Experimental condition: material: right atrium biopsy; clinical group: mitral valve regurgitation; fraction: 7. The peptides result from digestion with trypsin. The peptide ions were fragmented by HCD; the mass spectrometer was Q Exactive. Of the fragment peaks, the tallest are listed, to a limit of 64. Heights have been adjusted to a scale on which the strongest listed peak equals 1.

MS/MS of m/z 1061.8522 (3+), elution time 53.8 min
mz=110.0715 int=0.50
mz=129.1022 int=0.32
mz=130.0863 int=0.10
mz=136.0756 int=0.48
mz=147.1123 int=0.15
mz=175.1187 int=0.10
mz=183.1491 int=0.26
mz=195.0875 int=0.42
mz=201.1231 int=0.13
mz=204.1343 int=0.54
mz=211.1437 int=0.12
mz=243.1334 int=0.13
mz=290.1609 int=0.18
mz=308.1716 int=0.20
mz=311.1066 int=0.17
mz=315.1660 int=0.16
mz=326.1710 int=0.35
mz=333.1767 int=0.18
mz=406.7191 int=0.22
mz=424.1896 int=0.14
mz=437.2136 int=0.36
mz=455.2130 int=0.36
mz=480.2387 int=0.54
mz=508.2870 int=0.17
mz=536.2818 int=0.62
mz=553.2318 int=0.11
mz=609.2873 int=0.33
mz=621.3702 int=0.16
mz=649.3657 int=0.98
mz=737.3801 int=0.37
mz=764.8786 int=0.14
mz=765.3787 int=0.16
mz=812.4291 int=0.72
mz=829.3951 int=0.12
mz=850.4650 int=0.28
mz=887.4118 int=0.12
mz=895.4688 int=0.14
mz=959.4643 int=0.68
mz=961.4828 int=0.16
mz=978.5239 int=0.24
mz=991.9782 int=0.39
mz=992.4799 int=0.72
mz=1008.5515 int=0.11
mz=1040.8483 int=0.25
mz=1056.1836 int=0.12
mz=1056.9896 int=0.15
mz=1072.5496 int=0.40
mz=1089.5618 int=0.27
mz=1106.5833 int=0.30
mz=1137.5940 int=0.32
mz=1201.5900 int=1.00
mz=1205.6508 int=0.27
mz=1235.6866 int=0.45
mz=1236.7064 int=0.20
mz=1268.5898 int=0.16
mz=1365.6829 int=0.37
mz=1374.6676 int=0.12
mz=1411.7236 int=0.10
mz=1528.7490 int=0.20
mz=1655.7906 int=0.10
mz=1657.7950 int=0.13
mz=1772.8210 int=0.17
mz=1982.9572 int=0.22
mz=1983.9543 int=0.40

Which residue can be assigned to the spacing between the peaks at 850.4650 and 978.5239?
Here the gap is 128.0589, a match for glutamine (Q) with its residue mass of 128.0586.

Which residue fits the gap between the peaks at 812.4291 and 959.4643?
Spacing 147.0352 -> methionine (M) with oxidation, residue mass 147.0354.

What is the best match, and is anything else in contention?
HGLEVIYM[+15.9949]IEPIDEYC[+57.0215]VQQLKEFEGK, probability 0.99

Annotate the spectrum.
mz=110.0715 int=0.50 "immonium H"
mz=129.1022 int=0.32 "y1-H2O+"
mz=130.0863 int=0.10 "y1-NH3+"
mz=136.0756 int=0.48 "immonium Y"
mz=147.1123 int=0.15 "y1+"
mz=175.1187 int=0.10 "?"
mz=183.1491 int=0.26 "internal PI-CO"
mz=195.0875 int=0.42 "b2+"
mz=201.1231 int=0.13 "?"
mz=204.1343 int=0.54 "y2+"
mz=211.1437 int=0.12 "internal PI"
mz=243.1334 int=0.13 "internal LE"
mz=290.1609 int=0.18 "b3-H2O+"
mz=308.1716 int=0.20 "b3+"
mz=311.1066 int=0.17 "internal YM[+15.9949]"
mz=315.1660 int=0.16 "y3-H2O+"
mz=326.1710 int=0.35 "internal PID"
mz=333.1767 int=0.18 "y3+"
mz=406.7191 int=0.22 "b7++"
mz=424.1896 int=0.14 "internal IYM[+15.9949]"
mz=437.2136 int=0.36 "b4+"
mz=455.2130 int=0.36 "internal EPID"
mz=480.2387 int=0.54 "?"
mz=508.2870 int=0.17 "a5+"
mz=536.2818 int=0.62 "b5+"
mz=553.2318 int=0.11 "internal YM[+15.9949]IE"
mz=609.2873 int=0.33 "y5+"
mz=621.3702 int=0.16 "a6+"
mz=649.3657 int=0.98 "b6+"
mz=737.3801 int=0.37 "y6+"
mz=764.8786 int=0.14 "y12++"
mz=765.3787 int=0.16 "y12++ isotope"
mz=812.4291 int=0.72 "b7+"
mz=829.3951 int=0.12 "y13++"
mz=850.4650 int=0.28 "y7+"
mz=887.4118 int=0.12 "?"
mz=895.4688 int=0.14 "b8-CH4SO+"
mz=959.4643 int=0.68 "b8+"
mz=961.4828 int=0.16 "?"
mz=978.5239 int=0.24 "y8+"
mz=991.9782 int=0.39 "y16++"
mz=992.4799 int=0.72 "y16++ isotope"
mz=1008.5515 int=0.11 "b9-CH4SO+"
mz=1040.8483 int=0.25 "?"
mz=1056.1836 int=0.12 "precursor-NH3+++"
mz=1056.9896 int=0.15 "?"
mz=1072.5496 int=0.40 "b9+"
mz=1089.5618 int=0.27 "y9-NH3+"
mz=1106.5833 int=0.30 "y9+"
mz=1137.5940 int=0.32 "b10-CH4SO+"
mz=1201.5900 int=1.00 "b10+"
mz=1205.6508 int=0.27 "y10+"
mz=1235.6866 int=0.45 "?"
mz=1236.7064 int=0.20 "?"
mz=1268.5898 int=0.16 "?"
mz=1365.6829 int=0.37 "y11+"
mz=1374.6676 int=0.12 "?"
mz=1411.7236 int=0.10 "b12+"
mz=1528.7490 int=0.20 "y12+"
mz=1655.7906 int=0.10 "b14+"
mz=1657.7950 int=0.13 "y13+"
mz=1772.8210 int=0.17 "y14+"
mz=1982.9572 int=0.22 "y16+"
mz=1983.9543 int=0.40 "y16+ isotope"

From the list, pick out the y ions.
y1, y2, y3, y5, y6, y7, y8, y9, y10, y11, y12, y13, y14 and y16.

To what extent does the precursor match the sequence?
Error +1.4 ppm vs. calculated m/z 1061.8508.

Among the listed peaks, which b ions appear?
b2, b3, b4, b5, b6, b7, b8, b9, b10, b12 and b14.